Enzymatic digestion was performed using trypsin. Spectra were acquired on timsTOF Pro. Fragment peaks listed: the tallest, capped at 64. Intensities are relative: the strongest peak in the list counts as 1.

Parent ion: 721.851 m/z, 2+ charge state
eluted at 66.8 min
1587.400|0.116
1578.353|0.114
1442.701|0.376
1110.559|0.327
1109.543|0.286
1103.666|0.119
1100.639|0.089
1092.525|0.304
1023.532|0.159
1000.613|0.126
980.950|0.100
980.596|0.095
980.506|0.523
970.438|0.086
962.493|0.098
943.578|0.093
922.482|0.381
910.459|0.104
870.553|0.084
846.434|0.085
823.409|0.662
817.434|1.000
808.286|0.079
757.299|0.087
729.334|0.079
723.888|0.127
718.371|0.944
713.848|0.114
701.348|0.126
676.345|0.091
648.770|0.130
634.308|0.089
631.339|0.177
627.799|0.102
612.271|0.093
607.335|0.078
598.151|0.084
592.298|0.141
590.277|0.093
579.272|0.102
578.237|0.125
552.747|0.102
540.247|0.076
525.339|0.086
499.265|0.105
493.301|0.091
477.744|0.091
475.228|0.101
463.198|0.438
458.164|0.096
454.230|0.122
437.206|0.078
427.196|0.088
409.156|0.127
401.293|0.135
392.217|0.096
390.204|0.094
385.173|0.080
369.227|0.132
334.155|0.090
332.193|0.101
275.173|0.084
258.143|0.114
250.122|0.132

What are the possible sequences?
#1 FWEYVSELNQK: 0.99

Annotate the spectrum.
258.143 y2-NH3 | 275.173 y2 | 334.155 b2 | 463.198 b3 | 631.339 y5 | 701.348 y6-NH3 | 718.371 y6 | 817.434 y7 | 962.493 y8-H2O | 980.506 y8 | 1092.525 y9-NH3 | 1109.543 y9 | 1442.701 p
Looks chimeric with: ADAYTVFQNVGMK, charge 2, m/z 722.36; its peaks: 676.345 y6 | 823.409 y7 | 922.482 y8 | 1023.532 y9